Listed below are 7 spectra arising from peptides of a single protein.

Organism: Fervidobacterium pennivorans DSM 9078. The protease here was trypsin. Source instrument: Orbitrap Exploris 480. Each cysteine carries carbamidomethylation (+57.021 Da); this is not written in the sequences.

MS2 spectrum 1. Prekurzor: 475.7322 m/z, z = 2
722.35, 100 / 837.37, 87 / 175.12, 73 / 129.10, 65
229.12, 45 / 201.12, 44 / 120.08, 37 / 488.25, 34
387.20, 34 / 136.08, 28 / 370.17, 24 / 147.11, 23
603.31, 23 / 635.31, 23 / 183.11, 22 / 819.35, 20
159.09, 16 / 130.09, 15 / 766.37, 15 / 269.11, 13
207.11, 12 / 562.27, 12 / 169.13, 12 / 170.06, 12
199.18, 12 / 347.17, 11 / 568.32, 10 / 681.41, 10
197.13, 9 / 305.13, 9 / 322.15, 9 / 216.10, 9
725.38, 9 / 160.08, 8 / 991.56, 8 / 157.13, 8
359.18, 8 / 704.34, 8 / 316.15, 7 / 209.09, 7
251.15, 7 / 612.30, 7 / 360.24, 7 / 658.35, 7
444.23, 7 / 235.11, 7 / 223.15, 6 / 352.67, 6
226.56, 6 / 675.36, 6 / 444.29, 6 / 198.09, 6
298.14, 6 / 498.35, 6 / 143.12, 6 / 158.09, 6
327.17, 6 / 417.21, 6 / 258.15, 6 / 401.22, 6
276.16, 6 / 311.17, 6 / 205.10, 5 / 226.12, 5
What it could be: {"IDSFTPDR": 0.99}
Ions assigned:
722.35, 100 "y6" / 837.37, 87 "y7" / 175.12, 73 "y1" / 129.10, 65 "?"
229.12, 45 "b2" / 201.12, 44 "a2" / 120.08, 37 "Imm-F" / 488.25, 34 "y4"
387.20, 34 "y3" / 136.08, 28 "?" / 370.17, 24 "y3-NH3" / 147.11, 23 "?"
603.31, 23 "?" / 635.31, 23 "y5" / 183.11, 22 "?" / 819.35, 20 "?"
159.09, 16 "?" / 130.09, 15 "?" / 766.37, 15 "?" / 269.11, 13 "?"
207.11, 12 "int(SF-CO)" / 562.27, 12 "?" / 169.13, 12 "?" / 170.06, 12 "?"
199.18, 12 "?" / 347.17, 11 "?" / 568.32, 10 "?" / 681.41, 10 "?"
197.13, 9 "?" / 305.13, 9 "?" / 322.15, 9 "?" / 216.10, 9 "?"
725.38, 9 "?" / 160.08, 8 "?" / 991.56, 8 "?" / 157.13, 8 "?"
359.18, 8 "?" / 704.34, 8 "y6-H2O" / 316.15, 7 "b3" / 209.09, 7 "?"
251.15, 7 "?" / 612.30, 7 "?" / 360.24, 7 "?" / 658.35, 7 "?"
444.23, 7 "?" / 235.11, 7 "int(SF)" / 223.15, 6 "?" / 352.67, 6 "y6-H2O^2"
226.56, 6 "?" / 675.36, 6 "?" / 444.29, 6 "?" / 198.09, 6 "?"
298.14, 6 "b3-H2O" / 498.35, 6 "?" / 143.12, 6 "?" / 158.09, 6 "y1-NH3"
327.17, 6 "?" / 417.21, 6 "?" / 258.15, 6 "?" / 401.22, 6 "?"
276.16, 6 "?" / 311.17, 6 "?" / 205.10, 5 "?" / 226.12, 5 "?"

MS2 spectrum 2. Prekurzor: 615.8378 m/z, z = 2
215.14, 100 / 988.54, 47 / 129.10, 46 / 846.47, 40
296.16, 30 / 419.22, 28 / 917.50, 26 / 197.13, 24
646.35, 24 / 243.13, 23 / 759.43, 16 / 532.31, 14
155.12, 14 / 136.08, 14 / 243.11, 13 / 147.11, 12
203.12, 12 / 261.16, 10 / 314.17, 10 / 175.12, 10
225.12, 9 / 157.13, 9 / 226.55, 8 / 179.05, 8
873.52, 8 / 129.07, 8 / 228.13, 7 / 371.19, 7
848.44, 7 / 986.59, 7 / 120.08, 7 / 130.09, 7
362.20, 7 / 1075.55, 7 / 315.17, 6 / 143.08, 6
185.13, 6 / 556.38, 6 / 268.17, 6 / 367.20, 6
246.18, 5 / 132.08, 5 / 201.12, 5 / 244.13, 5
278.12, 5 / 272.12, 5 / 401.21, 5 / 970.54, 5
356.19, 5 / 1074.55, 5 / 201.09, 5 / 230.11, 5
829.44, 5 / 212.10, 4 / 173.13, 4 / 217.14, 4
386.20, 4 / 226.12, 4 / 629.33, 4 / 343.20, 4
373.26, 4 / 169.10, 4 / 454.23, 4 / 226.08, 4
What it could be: {"EIAASLNIGTNK": 0.99}
Ions assigned:
215.14, 100 "a2" / 988.54, 47 "y10" / 129.10, 46 "y1-H2O" / 846.47, 40 "y8"
296.16, 30 "b3-H2O" / 419.22, 28 "y4" / 917.50, 26 "y9" / 197.13, 24 "?"
646.35, 24 "y6" / 243.13, 23 "b2" / 759.43, 16 "y7" / 532.31, 14 "y5"
155.12, 14 "?" / 136.08, 14 "?" / 243.11, 13 "?" / 147.11, 12 "y1"
203.12, 12 "?" / 261.16, 10 "y2" / 314.17, 10 "b3" / 175.12, 10 "?"
225.12, 9 "b2-H2O" / 157.13, 9 "int(IA-CO)" / 226.55, 8 "?" / 179.05, 8 "?"
873.52, 8 "?" / 129.07, 8 "?" / 228.13, 7 "int(LN)" / 371.19, 7 "?"
848.44, 7 "?" / 986.59, 7 "?" / 120.08, 7 "?" / 130.09, 7 "y1-NH3"
362.20, 7 "y3" / 1075.55, 7 "?" / 315.17, 6 "y6-NH3^2" / 143.08, 6 "int(AA)"
185.13, 6 "int(IA)" / 556.38, 6 "?" / 268.17, 6 "?" / 367.20, 6 "b4-H2O"
246.18, 5 "?" / 132.08, 5 "?" / 201.12, 5 "int(SL)" / 244.13, 5 "y2-NH3"
278.12, 5 "?" / 272.12, 5 "?" / 401.21, 5 "y4-H2O" / 970.54, 5 "?"
356.19, 5 "?" / 1074.55, 5 "?" / 201.09, 5 "?" / 230.11, 5 "int(AAS)"
829.44, 5 "y8-NH3" / 212.10, 4 "int(AAS-H2O)" / 173.13, 4 "int(SL-CO)" / 217.14, 4 "?"
386.20, 4 "int(ASLN)" / 226.12, 4 "?" / 629.33, 4 "?" / 343.20, 4 "int(IAAS)"
373.26, 4 "?" / 169.10, 4 "?" / 454.23, 4 "b5-H2O" / 226.08, 4 "?"

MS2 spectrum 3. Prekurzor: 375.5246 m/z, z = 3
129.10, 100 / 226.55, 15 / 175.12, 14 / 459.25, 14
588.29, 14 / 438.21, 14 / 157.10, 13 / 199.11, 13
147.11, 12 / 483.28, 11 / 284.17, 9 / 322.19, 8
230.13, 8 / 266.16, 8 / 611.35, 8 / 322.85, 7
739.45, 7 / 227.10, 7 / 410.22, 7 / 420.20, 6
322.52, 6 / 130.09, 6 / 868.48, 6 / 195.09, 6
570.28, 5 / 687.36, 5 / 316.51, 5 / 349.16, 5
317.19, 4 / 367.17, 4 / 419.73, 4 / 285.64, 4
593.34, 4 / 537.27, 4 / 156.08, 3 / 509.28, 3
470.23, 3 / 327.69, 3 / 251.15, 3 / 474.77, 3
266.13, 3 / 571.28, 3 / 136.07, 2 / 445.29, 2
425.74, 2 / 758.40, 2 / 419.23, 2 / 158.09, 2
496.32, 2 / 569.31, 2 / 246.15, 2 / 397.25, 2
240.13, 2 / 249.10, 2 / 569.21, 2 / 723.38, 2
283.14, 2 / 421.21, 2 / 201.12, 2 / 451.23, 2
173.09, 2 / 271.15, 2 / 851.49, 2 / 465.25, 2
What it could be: {"HGATAVEHFR": 0.99}
Ions assigned:
129.10, 100 "?" / 226.55, 15 "?" / 175.12, 14 "y1" / 459.25, 14 "y3"
588.29, 14 "y4" / 438.21, 14 "b5" / 157.10, 13 "?" / 199.11, 13 "?"
147.11, 12 "?" / 483.28, 11 "?" / 284.17, 9 "?" / 322.19, 8 "y2"
230.13, 8 "y3^2" / 266.16, 8 "?" / 611.35, 8 "?" / 322.85, 7 "?"
739.45, 7 "?" / 227.10, 7 "?" / 410.22, 7 "a5" / 420.20, 6 "b5-H2O"
322.52, 6 "?" / 130.09, 6 "?" / 868.48, 6 "?" / 195.09, 6 "b2"
570.28, 5 "y4-H2O" / 687.36, 5 "y5" / 316.51, 5 "?" / 349.16, 5 "b4-H2O"
317.19, 4 "?" / 367.17, 4 "b4" / 419.73, 4 "?" / 285.64, 4 "y4-H2O^2"
593.34, 4 "?" / 537.27, 4 "b6" / 156.08, 3 "?" / 509.28, 3 "a6"
470.23, 3 "?" / 327.69, 3 "?" / 251.15, 3 "?" / 474.77, 3 "?"
266.13, 3 "b3" / 571.28, 3 "?" / 136.07, 2 "?" / 445.29, 2 "?"
425.74, 2 "?" / 758.40, 2 "y6" / 419.23, 2 "?" / 158.09, 2 "y1-NH3"
496.32, 2 "?" / 569.31, 2 "?" / 246.15, 2 "?" / 397.25, 2 "?"
240.13, 2 "?" / 249.10, 2 "?" / 569.21, 2 "?" / 723.38, 2 "?"
283.14, 2 "?" / 421.21, 2 "?" / 201.12, 2 "?" / 451.23, 2 "?"
173.09, 2 "?" / 271.15, 2 "?" / 851.49, 2 "?" / 465.25, 2 "?"

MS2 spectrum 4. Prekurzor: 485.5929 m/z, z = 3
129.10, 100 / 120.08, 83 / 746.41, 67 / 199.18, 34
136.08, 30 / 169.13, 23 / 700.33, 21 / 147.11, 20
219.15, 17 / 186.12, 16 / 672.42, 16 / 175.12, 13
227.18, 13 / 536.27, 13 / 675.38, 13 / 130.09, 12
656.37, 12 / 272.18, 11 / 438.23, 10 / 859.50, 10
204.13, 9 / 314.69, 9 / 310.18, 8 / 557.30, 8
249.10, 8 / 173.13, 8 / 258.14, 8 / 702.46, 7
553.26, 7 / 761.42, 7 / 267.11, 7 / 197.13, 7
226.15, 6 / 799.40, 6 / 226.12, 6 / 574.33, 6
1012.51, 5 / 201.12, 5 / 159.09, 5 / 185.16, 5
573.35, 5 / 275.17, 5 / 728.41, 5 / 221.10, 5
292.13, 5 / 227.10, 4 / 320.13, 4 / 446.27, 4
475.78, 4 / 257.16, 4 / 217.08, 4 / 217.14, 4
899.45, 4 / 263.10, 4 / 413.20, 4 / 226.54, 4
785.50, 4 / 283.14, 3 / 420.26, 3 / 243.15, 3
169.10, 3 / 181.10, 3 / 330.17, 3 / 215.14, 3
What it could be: {"ISNKNVVFDYQK": 0.99}
Ions assigned:
129.10, 100 "y1-H2O" / 120.08, 83 "Imm-F" / 746.41, 67 "?" / 199.18, 34 "?"
136.08, 30 "Imm-Y" / 169.13, 23 "?" / 700.33, 21 "y5" / 147.11, 20 "y1"
219.15, 17 "?" / 186.12, 16 "?" / 672.42, 16 "?" / 175.12, 13 "?"
227.18, 13 "?" / 536.27, 13 "?" / 675.38, 13 "?" / 130.09, 12 "y1-NH3"
656.37, 12 "b6" / 272.18, 11 "?" / 438.23, 10 "y3" / 859.50, 10 "?"
204.13, 9 "?" / 314.69, 9 "?" / 310.18, 8 "?" / 557.30, 8 "b5"
249.10, 8 "?" / 173.13, 8 "a2" / 258.14, 8 "y2-NH3" / 702.46, 7 "?"
553.26, 7 "y4" / 761.42, 7 "?" / 267.11, 7 "?" / 197.13, 7 "?"
226.15, 6 "?" / 799.40, 6 "y6" / 226.12, 6 "?" / 574.33, 6 "?"
1012.51, 5 "y8" / 201.12, 5 "b2" / 159.09, 5 "?" / 185.16, 5 "?"
573.35, 5 "?" / 275.17, 5 "y2" / 728.41, 5 "?" / 221.10, 5 "?"
292.13, 5 "?" / 227.10, 4 "?" / 320.13, 4 "?" / 446.27, 4 "?"
475.78, 4 "?" / 257.16, 4 "y2-H2O" / 217.08, 4 "?" / 217.14, 4 "?"
899.45, 4 "?" / 263.10, 4 "?" / 413.20, 4 "?" / 226.54, 4 "?"
785.50, 4 "?" / 283.14, 3 "?" / 420.26, 3 "?" / 243.15, 3 "?"
169.10, 3 "?" / 181.10, 3 "?" / 330.17, 3 "?" / 215.14, 3 "?"

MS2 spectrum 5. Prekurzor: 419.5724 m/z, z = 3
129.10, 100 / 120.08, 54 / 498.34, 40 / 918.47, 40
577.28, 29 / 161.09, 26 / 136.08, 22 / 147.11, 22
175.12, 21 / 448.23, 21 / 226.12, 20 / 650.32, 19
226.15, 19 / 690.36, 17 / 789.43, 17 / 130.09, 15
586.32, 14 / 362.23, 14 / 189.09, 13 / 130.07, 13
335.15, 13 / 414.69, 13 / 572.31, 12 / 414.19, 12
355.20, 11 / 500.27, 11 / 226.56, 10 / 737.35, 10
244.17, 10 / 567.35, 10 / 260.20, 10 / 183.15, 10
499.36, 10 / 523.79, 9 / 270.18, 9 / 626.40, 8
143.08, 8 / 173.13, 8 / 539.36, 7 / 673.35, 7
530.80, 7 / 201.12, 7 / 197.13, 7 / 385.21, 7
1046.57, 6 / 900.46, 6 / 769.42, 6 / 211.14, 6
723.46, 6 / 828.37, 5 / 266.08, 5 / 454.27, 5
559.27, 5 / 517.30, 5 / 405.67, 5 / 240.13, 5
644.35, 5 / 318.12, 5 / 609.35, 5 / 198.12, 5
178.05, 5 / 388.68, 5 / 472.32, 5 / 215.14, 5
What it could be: {"IPKEVLEICR": 0.99}
Ions assigned:
129.10, 100 "?" / 120.08, 54 "?" / 498.34, 40 "?" / 918.47, 40 "y7"
577.28, 29 "y4" / 161.09, 26 "?" / 136.08, 22 "?" / 147.11, 22 "?"
175.12, 21 "y1" / 448.23, 21 "y3" / 226.12, 20 "?" / 650.32, 19 "?"
226.15, 19 "?" / 690.36, 17 "y5" / 789.43, 17 "y6" / 130.09, 15 "?"
586.32, 14 "?" / 362.23, 14 "?" / 189.09, 13 "?" / 130.07, 13 "?"
335.15, 13 "y2" / 414.69, 13 "?" / 572.31, 12 "y9^2" / 414.19, 12 "?"
355.20, 11 "int(PKE)" / 500.27, 11 "?" / 226.56, 10 "?" / 737.35, 10 "?"
244.17, 10 "?" / 567.35, 10 "b5" / 260.20, 10 "?" / 183.15, 10 "a2"
499.36, 10 "?" / 523.79, 9 "y8^2" / 270.18, 9 "?" / 626.40, 8 "?"
143.08, 8 "?" / 173.13, 8 "?" / 539.36, 7 "a5" / 673.35, 7 "?"
530.80, 7 "?" / 201.12, 7 "?" / 197.13, 7 "?" / 385.21, 7 "?"
1046.57, 6 "y8" / 900.46, 6 "y7-H2O" / 769.42, 6 "?" / 211.14, 6 "b2"
723.46, 6 "?" / 828.37, 5 "?" / 266.08, 5 "?" / 454.27, 5 "int(PKEV)"
559.27, 5 "y4-H2O" / 517.30, 5 "?" / 405.67, 5 "?" / 240.13, 5 "?"
644.35, 5 "?" / 318.12, 5 "y2-NH3" / 609.35, 5 "?" / 198.12, 5 "?"
178.05, 5 "?" / 388.68, 5 "?" / 472.32, 5 "?" / 215.14, 5 "?"

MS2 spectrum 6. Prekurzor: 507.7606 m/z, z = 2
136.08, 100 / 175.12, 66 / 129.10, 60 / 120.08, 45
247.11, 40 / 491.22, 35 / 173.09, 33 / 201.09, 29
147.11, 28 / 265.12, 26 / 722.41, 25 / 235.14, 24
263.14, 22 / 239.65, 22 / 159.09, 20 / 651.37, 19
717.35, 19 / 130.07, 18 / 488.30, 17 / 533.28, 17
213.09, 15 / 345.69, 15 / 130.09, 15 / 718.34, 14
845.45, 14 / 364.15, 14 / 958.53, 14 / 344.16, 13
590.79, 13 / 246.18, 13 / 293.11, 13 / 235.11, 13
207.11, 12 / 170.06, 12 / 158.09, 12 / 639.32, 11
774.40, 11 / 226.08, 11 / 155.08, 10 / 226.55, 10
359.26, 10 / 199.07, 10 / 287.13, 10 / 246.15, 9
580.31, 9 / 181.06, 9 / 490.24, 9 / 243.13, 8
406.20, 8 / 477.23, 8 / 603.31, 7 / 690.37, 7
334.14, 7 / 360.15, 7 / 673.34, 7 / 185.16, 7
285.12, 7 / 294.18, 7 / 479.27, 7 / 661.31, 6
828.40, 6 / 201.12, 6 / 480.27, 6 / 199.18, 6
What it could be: {"EYAYELVK": 0.99}
Ions assigned:
136.08, 100 "Imm-Y" / 175.12, 66 "?" / 129.10, 60 "y1-H2O" / 120.08, 45 "?"
247.11, 40 "?" / 491.22, 35 "?" / 173.09, 33 "?" / 201.09, 29 "?"
147.11, 28 "y1" / 265.12, 26 "a2" / 722.41, 25 "y6" / 235.14, 24 "?"
263.14, 22 "?" / 239.65, 22 "?" / 159.09, 20 "?" / 651.37, 19 "y5"
717.35, 19 "?" / 130.07, 18 "?" / 488.30, 17 "?" / 533.28, 17 "?"
213.09, 15 "?" / 345.69, 15 "?" / 130.09, 15 "y1-NH3" / 718.34, 14 "?"
845.45, 14 "?" / 364.15, 14 "b3" / 958.53, 14 "?" / 344.16, 13 "?"
590.79, 13 "?" / 246.18, 13 "y2" / 293.11, 13 "b2" / 235.11, 13 "?"
207.11, 12 "?" / 170.06, 12 "?" / 158.09, 12 "?" / 639.32, 11 "?"
774.40, 11 "?" / 226.08, 11 "?" / 155.08, 10 "?" / 226.55, 10 "?"
359.26, 10 "y3" / 199.07, 10 "?" / 287.13, 10 "?" / 246.15, 9 "?"
580.31, 9 "?" / 181.06, 9 "?" / 490.24, 9 "?" / 243.13, 8 "?"
406.20, 8 "int(YEL)" / 477.23, 8 "?" / 603.31, 7 "?" / 690.37, 7 "?"
334.14, 7 "?" / 360.15, 7 "?" / 673.34, 7 "?" / 185.16, 7 "?"
285.12, 7 "?" / 294.18, 7 "?" / 479.27, 7 "?" / 661.31, 6 "?"
828.40, 6 "?" / 201.12, 6 "?" / 480.27, 6 "?" / 199.18, 6 "?"
Probably co-isolated: AEVYVLKNDLEAR, charge 3, m/z 507.27; its peaks: y1 175.12, b2 201.09, y2 246.15, y5 603.31, y6 717.35, y7 845.45, y8 958.53

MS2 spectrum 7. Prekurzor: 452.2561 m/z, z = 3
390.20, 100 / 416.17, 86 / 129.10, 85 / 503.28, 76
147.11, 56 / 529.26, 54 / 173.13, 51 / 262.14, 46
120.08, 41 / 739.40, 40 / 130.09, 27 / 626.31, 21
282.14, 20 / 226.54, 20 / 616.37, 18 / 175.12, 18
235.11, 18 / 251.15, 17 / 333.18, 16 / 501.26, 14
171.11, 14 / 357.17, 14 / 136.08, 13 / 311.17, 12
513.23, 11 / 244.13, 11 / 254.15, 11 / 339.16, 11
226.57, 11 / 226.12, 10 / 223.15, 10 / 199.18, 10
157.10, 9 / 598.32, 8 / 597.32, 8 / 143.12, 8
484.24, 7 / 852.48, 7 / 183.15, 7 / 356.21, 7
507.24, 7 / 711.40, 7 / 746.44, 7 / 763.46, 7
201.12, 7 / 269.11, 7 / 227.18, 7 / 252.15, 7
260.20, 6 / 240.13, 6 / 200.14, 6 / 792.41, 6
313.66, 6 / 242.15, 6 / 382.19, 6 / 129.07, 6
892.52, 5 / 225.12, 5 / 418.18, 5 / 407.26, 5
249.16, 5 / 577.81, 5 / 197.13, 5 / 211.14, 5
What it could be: {"FMHIPLILGADK": 0.99}
Ions assigned:
390.20, 100 "y4" / 416.17, 86 "b3" / 129.10, 85 "y1-H2O" / 503.28, 76 "y5"
147.11, 56 "y1" / 529.26, 54 "b4" / 173.13, 51 "?" / 262.14, 46 "y2"
120.08, 41 "Imm-F" / 739.40, 40 "b6" / 130.09, 27 "y1-NH3" / 626.31, 21 "b5"
282.14, 20 "?" / 226.54, 20 "?" / 616.37, 18 "y6" / 175.12, 18 "?"
235.11, 18 "?" / 251.15, 17 "int(HI)" / 333.18, 16 "y3" / 501.26, 14 "a4"
171.11, 14 "int(LG)" / 357.17, 14 "?" / 136.08, 13 "?" / 311.17, 12 "?"
513.23, 11 "?" / 244.13, 11 "y2-H2O" / 254.15, 11 "?" / 339.16, 11 "?"
226.57, 11 "?" / 226.12, 10 "?" / 223.15, 10 "int(HI-CO)" / 199.18, 10 "int(LI-CO)"
157.10, 9 "?" / 598.32, 8 "a5" / 597.32, 8 "?" / 143.12, 8 "int(LG-CO)"
484.24, 7 "?" / 852.48, 7 "b7" / 183.15, 7 "int(IP-CO)" / 356.21, 7 "?"
507.24, 7 "?" / 711.40, 7 "a6" / 746.44, 7 "?" / 763.46, 7 "?"
201.12, 7 "?" / 269.11, 7 "int(MH)" / 227.18, 7 "int(LI)" / 252.15, 7 "y5^2"
260.20, 6 "?" / 240.13, 6 "?" / 200.14, 6 "?" / 792.41, 6 "?"
313.66, 6 "b5^2" / 242.15, 6 "int(LGA)" / 382.19, 6 "int(MHI)" / 129.07, 6 "int(GA)"
892.52, 5 "?" / 225.12, 5 "?" / 418.18, 5 "?" / 407.26, 5 "?"
249.16, 5 "?" / 577.81, 5 "?" / 197.13, 5 "?" / 211.14, 5 "int(IP)"

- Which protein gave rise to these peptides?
  Glutamate--tRNA ligase (gltX, H9UC47).

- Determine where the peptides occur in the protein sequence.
  EYAYELVK (91-98), FMHIPLILGADK (215-226), HGATAVEHFR (233-242), IDSFTPDR (273-280), ISNKNVVFDYQK (281-292), IPKEVLEICR (326-335), EIAASLNIGTNK (400-411).

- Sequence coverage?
  Coverage 16% (72/456 residues).